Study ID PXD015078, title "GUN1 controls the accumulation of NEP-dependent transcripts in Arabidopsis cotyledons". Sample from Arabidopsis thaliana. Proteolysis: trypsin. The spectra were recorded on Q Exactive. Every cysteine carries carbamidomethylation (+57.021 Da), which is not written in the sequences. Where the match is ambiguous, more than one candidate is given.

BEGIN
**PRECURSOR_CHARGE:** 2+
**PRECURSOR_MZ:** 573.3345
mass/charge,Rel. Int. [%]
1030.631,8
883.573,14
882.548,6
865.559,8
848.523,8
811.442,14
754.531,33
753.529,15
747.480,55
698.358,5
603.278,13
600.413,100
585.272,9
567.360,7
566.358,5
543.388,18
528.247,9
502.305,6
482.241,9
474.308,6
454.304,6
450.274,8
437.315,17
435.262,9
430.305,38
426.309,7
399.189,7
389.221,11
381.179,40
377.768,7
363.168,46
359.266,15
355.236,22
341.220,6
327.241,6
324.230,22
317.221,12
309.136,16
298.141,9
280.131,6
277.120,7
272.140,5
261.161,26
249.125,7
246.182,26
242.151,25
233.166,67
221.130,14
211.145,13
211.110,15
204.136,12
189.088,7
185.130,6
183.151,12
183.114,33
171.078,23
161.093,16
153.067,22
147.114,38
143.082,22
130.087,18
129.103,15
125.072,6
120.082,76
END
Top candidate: [Gln->pyro-Glu]-QVSTFGLALVK, very high
Molecular formula: C54H88N12O15
Calculated mass: 1144.6492 Da
Matched intensity: 59%
Precursor neutral mass: 1144.654 Da
Assigned peaks:
| m/z | ion |
|---|---|
| 120.082 | imm. F |
| 129.103 | y1-H2O |
| 130.087 | y1-NH3 |
| 147.114 | y1 |
| 161.093 | internal-ST-CO |
| 171.078 | internal-ST-H2O |
| 183.114 | a2 |
| 185.130 | internal-LA |
| 189.088 | internal-ST |
| 211.110 | b2 |
| 221.130 | internal-TF-CO |
| 242.151 | internal-GLA |
| 246.182 | y2 |
| 249.125 | internal-TF |
| 280.131 | b3-H2O |
| 298.141 | b3 |
| 355.236 | internal-GLAL |
| 359.266 | y3 |
| 381.179 | b4-H2O |
| 389.221 | internal-FGLA |
| 399.189 | b4 |
| 430.305 | y4 |
| 528.247 | b5-H2O |
| 543.388 | y5 |
| 585.272 | b6-H2O |
| 600.413 | y6 |
| 603.278 | b6 |
| 698.358 | b7-H2O |
| 747.480 | y7 |
| 848.523 | y8 |